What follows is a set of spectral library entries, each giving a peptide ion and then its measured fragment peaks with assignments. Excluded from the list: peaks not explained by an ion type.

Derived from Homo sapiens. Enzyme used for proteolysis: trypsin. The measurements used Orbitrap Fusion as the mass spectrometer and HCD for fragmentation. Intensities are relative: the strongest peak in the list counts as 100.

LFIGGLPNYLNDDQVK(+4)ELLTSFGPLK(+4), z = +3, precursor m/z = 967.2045
1320.250 ; intensité 7 y24^2
1263.689 ; intensité 20 y23^2
1240.770 ; intensité 11 y11
1150.128 ; intensité 100 y20^2
1141.609 ; intensité 12 y20-NH3^2
1141.120 ; intensité 7 y20-H2O^2
1108.657 ; intensité 11 y10
1101.586 ; intensité 8 y19^2
1044.583 ; intensité 11 y18^2
979.611 ; intensité 10 y9
963.048 ; intensité 10 y17^2
906.516 ; intensité 6 y16^2
866.522 ; intensité 11 y8
753.445 ; intensité 13 y7
652.403 ; intensité 10 y6
602.295 ; intensité 5 int. PNYLN
601.370 ; intensité 5 b6
573.377 ; intensité 9 a6
565.360 ; intensité 7 y5
488.291 ; intensité 17 b5
460.295 ; intensité 14 a5
418.295 ; intensité 13 y4
375.204 ; intensité 7 int. FIGG
375.165 ; intensité 11 int. PNY
361.274 ; intensité 6 y3
341.218 ; intensité 11 int. IGGL
261.159 ; intensité 36 b2
233.164 ; intensité 47 a2
228.134 ; intensité 14 int. LN
212.103 ; intensité 9 int. PN
120.081 ; intensité 19 imm(F)
Estimated probability: 99%

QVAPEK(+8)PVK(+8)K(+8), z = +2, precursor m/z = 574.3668
920.599 ; intensité 90 y8
902.584 ; intensité 10 y8-H2O
849.561 ; intensité 100 y7
752.510 ; intensité 10 y6
695.445 ; intensité 13 int. PEK(+8)PVK(+8)
623.466 ; intensité 25 y5
565.857 ; intensité 83 precursor-NH3^2
565.362 ; intensité 77 precursor-H2O^2
559.333 ; intensité 14 int. PEK(+8)PV
487.357 ; intensité 39 y4
469.345 ; intensité 8 y4-H2O
460.803 ; intensité 19 y8^2
434.247 ; intensité 9 int. APEK(+8)
425.284 ; intensité 40 y7^2
416.280 ; intensité 8 y7-H2O^2
363.213 ; intensité 19 int. PEK(+8)
333.237 ; intensité 16 int. K(+8)PV
299.172 ; intensité 15 b3
291.237 ; intensité 16 y2
281.161 ; intensité 25 b3-H2O
228.134 ; intensité 27 b2
227.102 ; intensité 9 int. PE
210.123 ; intensité 18 b2-H2O
200.139 ; intensité 51 a2
155.128 ; intensité 15 y1
137.116 ; intensité 29 y1-H2O
Estimated probability: 99%

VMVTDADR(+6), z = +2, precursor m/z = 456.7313
813.385 ; intensité 28 y7
682.346 ; intensité 100 y6
583.279 ; intensité 63 y5
482.234 ; intensité 11 y4
367.202 ; intensité 36 y3
231.116 ; intensité 20 b2
203.121 ; intensité 74 a2
181.139 ; intensité 25 y1
164.112 ; intensité 6 y1-NH3
Estimated probability: 99%

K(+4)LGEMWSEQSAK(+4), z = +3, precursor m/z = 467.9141
653.341 ; intensité 83 y6
635.331 ; intensité 7 y6-H2O
566.309 ; intensité 25 y5
563.318 ; intensité 28 b5
535.325 ; intensité 9 a5
437.266 ; intensité 18 y4
432.275 ; intensité 12 b4
420.239 ; intensité 19 y4-NH3
419.256 ; intensité 7 y4-H2O
309.207 ; intensité 20 y3
300.157 ; intensité 7 int. LGE
222.176 ; intensité 6 y2
217.081 ; intensité 8 int. SE
159.092 ; intensité 100 imm(W)
151.138 ; intensité 12 y1
134.111 ; intensité 7 y1-NH3
133.127 ; intensité 22 y1-H2O
Estimated probability: 99%

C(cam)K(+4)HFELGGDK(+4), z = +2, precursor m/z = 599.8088
1048.484 ; intensité 13 b9
906.465 ; intensité 100 y8
888.459 ; intensité 10 y8-H2O
769.397 ; intensité 54 y7
622.333 ; intensité 28 y6
591.303 ; intensité 35 precursor-NH3^2
590.797 ; intensité 14 precursor-H2O^2
527.259 ; intensité 10 int. HFEL
493.294 ; intensité 21 y5
453.735 ; intensité 26 y8^2
412.206 ; intensité 14 b3-H2O
380.208 ; intensité 21 y4
323.190 ; intensité 10 y3
293.158 ; intensité 25 b2
285.134 ; intensité 15 int. HF
276.131 ; intensité 20 b2-NH3
275.148 ; intensité 16 b2-H2O
151.137 ; intensité 20 y1
134.111 ; intensité 12 y1-NH3
133.127 ; intensité 64 y1-H2O
Estimated probability: 99%